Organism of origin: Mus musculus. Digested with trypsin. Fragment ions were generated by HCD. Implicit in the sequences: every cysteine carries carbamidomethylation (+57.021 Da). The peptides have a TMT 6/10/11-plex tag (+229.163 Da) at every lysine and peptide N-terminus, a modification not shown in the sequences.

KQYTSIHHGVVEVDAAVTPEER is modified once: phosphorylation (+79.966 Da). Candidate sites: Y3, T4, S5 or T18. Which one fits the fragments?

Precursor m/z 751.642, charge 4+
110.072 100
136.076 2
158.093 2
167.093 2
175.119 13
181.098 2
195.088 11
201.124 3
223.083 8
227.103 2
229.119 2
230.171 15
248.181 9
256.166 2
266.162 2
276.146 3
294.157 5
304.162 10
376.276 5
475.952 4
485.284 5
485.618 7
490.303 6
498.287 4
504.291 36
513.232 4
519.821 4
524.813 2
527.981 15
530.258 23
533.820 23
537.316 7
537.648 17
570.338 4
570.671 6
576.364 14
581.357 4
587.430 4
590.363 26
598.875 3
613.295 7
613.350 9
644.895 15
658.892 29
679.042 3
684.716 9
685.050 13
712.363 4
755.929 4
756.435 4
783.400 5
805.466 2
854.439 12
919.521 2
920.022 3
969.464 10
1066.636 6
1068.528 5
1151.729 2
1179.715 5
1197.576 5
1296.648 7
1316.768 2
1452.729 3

The modification sits at T18, so the peptide is KQYTSIHHGVVEVDAAVT(ph)PEER. Evidence: b9^3+ at 504.291, b6^2+ at 590.363 and b7^2+ at 658.892. Fits T18. Does not fit S5. With the modification on T18 there is a fit to b9^3+ at 504.291, b6^2+ at 590.363 and b7^2+ at 658.892; with it on T4 there is not. The ions b9^3+ at 504.291, b6^2+ at 590.363 and b7^2+ at 658.892 fit T18 and not Y3.

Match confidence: 0.99
Matched peaks:
175.119 y1
304.162 y2
530.258 y4
969.464 y17^2+
587.430 b1
490.303 b4^2+
1066.636 b5
533.820 b5^2+
1179.715 b6
590.363 b6^2+
1316.768 b7
658.892 b7^2+
485.284 b8^3+
755.929 b9^2+
504.291 b9^3+
805.466 b10^2+
537.316 b10^3+
570.338 b11^3+
919.521 b12^2+
613.350 b12^3+
684.716 b14^3+
158.093 y1-17
513.232 y4-17
613.295 y5-98
712.363 y6-98
783.400 y7-98
854.439 y8-98
1068.528 y10-98
1197.576 y11-98
1296.648 y12-98
1452.729 y14-98
524.813 b5-18^2+
581.357 b6-18^2+
1151.729 a6
167.093 internal-HG-28
195.088 internal-HG
201.124 internal-SI
227.103 internal-PE
229.119 internal-VE
256.166 internal-GVV
294.157 internal-HGV
110.072 imm. H
136.076 imm. Y
230.171 intact tag
485.618 b8^3+ isotope
570.671 b11^3+ isotope
685.050 b14^3+ isotope
756.435 b9^2+ isotope
920.022 b12^2+ isotope